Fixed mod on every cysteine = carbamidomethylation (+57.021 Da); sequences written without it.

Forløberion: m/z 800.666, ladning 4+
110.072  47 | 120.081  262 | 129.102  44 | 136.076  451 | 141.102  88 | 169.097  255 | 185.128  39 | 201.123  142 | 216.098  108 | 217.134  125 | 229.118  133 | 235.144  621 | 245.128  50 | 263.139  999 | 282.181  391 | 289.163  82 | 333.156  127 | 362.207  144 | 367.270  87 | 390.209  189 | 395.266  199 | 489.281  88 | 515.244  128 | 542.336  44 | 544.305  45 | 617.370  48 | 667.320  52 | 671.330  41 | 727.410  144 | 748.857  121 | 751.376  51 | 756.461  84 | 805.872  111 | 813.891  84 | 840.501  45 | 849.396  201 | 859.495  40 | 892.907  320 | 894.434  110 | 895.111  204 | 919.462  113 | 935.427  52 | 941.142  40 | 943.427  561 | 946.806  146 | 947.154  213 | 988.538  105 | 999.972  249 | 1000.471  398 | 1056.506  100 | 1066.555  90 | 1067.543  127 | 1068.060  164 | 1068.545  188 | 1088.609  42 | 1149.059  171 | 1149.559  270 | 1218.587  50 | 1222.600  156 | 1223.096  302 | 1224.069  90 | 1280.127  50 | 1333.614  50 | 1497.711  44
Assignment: VYVPALIFGQLLTSSNYDDDEKKVTGGRN - very strong, 99%
Mods: none
Molecular formula: C142H223N37O47
Share of listed intensity explained: 73%
Taxon: Homo sapiens
Assignments: {"imm(F)": 120.081, "imm(Y)": 136.076, "PA-28 internal": 141.102, "PA internal": 169.097, "AL internal": 185.128, "VT internal": 201.123, "TGG internal": 216.098, "a2": 235.144, "b2-18": 245.128, "b2": 263.139, "PAL internal": 282.181, "y2": 289.163, "FGQ internal": 333.156, "b3": 362.207, "PALI internal": 395.266, "PALIF internal": 542.336, "y12^2": 667.320, "y13^2": 748.857, "b7": 756.461, "y14^2": 805.872, "y15^2": 849.396, "y8": 859.495, "y16^2": 892.907, "y17^2": 943.427, "y26^3": 946.806, "y9": 988.538, "y18^2": 999.972, "y18^2+i": 1000.471, "y19^2": 1056.506, "b10": 1088.609, "y21^2": 1149.059, "y21^2+i": 1149.559, "y11": 1218.587, "y22^2": 1222.600, "y22^2+i": 1223.096, "y12": 1333.614}

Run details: The biological source of the sample is Homo sapiens. Conditions of this sample: extract: diGly (K-epsilon-GG) ubiquitin remnant enrichment; method: triplex SILAC (light/medium/heavy), basic reversed-phase fractionation, Q Exactive; silac mix: light DMSO, medium lenalidomide 1 uM, heavy lenalidomide 10 uM; fraction: 4. Fragmentation: HCD.